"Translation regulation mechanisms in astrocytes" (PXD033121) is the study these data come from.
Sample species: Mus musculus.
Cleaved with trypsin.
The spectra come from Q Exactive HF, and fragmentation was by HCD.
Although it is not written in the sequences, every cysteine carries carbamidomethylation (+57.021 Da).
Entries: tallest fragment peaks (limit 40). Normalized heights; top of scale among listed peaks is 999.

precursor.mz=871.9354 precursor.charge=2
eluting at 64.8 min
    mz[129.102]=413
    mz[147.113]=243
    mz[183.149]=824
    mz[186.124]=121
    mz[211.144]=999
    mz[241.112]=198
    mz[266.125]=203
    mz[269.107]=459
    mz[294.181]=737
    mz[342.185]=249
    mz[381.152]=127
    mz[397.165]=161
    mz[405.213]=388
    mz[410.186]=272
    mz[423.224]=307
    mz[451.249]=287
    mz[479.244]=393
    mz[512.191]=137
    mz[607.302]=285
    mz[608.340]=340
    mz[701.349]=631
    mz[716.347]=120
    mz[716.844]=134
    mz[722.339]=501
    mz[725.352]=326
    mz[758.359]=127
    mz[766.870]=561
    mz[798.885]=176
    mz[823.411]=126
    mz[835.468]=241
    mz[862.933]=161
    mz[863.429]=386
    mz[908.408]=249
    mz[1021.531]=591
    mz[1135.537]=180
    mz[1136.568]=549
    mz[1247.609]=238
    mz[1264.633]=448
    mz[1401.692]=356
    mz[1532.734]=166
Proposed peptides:
  PIMHQDWLNGKEFK	almost certain
Elemental formula: C80H119N21O21S
Calculated monoisotopic mass: 1741.8610 Da
Error: -2.7 ppm
Matched intensity: 90%
Observed mass: 1741.856 Da
Stretches of unproven order: D6-W7, L8-N9, G10-K11
Ion assignments:
    mz[129.102]=413 "y1-H2O"
    mz[147.113]=243 "y1"
    mz[183.149]=824 "a2"
    mz[186.124]=121 "internal GK"
    mz[211.144]=999 "b2"
    mz[241.112]=198 "internal MH-CO"
    mz[266.125]=203 "internal HQ"
    mz[269.107]=459 "internal MH"
    mz[294.181]=737 "y2"
    mz[342.185]=249 "b3"
    mz[381.152]=127 "internal HQD"
    mz[397.165]=161 "internal MHQ"
    mz[405.213]=388 "y3-H2O"
    mz[410.186]=272 "n/a"
    mz[423.224]=307 "y3"
    mz[451.249]=287 "a4"
    mz[479.244]=393 "b4"
    mz[512.191]=137 "internal MHQD"
    mz[607.302]=285 "b5"
    mz[608.340]=340 "y5"
    mz[701.349]=631 "y11^2+"
    mz[716.347]=120 "b12-H2O^2+"
    mz[716.844]=134 "b12-NH3^2+"
    mz[722.339]=501 "n/a"
    mz[725.352]=326 "b12^2+"
    mz[758.359]=127 "y12-NH3^2+"
    mz[766.870]=561 "y12^2+"
    mz[798.885]=176 "b13^2+"
    mz[823.411]=126 "y13^2+"
    mz[835.468]=241 "y7"
    mz[862.933]=161 "parent-H2O^2+"
    mz[863.429]=386 "parent-NH3^2+"
    mz[908.408]=249 "b7"
    mz[1021.531]=591 "n/a"
    mz[1135.537]=180 "b9"
    mz[1136.568]=549 "y9"
    mz[1247.609]=238 "y10-NH3"
    mz[1264.633]=448 "y10"
    mz[1401.692]=356 "y11"
    mz[1532.734]=166 "y12"